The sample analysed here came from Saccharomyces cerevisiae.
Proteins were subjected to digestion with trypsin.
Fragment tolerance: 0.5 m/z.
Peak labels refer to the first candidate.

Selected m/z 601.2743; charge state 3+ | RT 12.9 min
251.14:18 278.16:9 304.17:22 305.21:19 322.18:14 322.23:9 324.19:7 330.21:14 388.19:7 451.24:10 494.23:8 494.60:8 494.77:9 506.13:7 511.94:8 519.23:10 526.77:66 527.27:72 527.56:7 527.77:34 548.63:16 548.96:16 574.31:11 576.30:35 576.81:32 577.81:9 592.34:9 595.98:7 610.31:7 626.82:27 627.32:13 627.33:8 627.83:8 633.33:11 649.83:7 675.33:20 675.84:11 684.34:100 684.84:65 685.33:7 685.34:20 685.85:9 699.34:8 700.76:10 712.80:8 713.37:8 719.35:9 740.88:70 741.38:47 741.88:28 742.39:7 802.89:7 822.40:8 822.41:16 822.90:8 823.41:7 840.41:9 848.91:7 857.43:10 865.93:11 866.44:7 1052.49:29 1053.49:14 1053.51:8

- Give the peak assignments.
  b3-H2O or y2-H2O 304.17, y2 or b3 322.18, y8++ 526.77, y13+++ 548.96, y4 574.31, y9++ 576.30, y10++ 626.82, b6-H2O 633.33, y11++ 684.34, y12++ or b13++ 740.88, y13++ or y6-H2O 822.41, y6 840.41, y14++ 865.93, y8 1052.49, y8 iso1 1053.49

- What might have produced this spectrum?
  ASYLDTVPDEHHDFR
Conf.: 0.99